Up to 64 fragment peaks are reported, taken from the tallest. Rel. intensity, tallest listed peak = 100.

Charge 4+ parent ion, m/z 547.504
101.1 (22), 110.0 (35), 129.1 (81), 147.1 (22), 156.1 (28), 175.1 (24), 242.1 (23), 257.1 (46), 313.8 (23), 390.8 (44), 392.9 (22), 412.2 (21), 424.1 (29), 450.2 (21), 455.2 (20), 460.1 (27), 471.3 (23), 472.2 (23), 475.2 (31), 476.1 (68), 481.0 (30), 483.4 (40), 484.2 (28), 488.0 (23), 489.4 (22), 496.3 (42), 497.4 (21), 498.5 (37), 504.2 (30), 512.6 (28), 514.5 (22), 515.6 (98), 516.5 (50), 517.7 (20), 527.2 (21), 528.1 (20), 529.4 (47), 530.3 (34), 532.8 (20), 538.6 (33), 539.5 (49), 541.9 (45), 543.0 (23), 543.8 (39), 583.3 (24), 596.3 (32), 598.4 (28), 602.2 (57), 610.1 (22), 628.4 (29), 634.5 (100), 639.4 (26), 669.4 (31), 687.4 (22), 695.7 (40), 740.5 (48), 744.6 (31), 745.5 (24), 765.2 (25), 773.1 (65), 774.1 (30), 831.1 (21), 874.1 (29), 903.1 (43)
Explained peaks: 634.5 -> y19+++; 476.1 -> b11++; 773.1 -> y15++; 602.2 -> y18+++; 390.8 -> y7++; 483.4 -> y9++; 110.0 -> imm H; 744.6 -> y14++; 874.1 -> y17++; 424.1 -> b5-NH3+; 175.1 -> y1+; 472.2 -> y4-NH3+; 313.8 -> y5++; 471.3 -> y4-H2O+; 489.4 -> y4+
ID: DGNPGSDGPPGRDGQPGHKGER, probability 99%
PTMs: none
Intensity explained: 28%
Cleavages seen: 11 of 21
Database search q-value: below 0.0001
Species: Mus musculus

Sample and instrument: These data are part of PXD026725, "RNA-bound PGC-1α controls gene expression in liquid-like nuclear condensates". The biological material was derived from Mus musculus. Enzymatic digestion was performed using trypsin. Fragment tolerance: 0.5 m/z.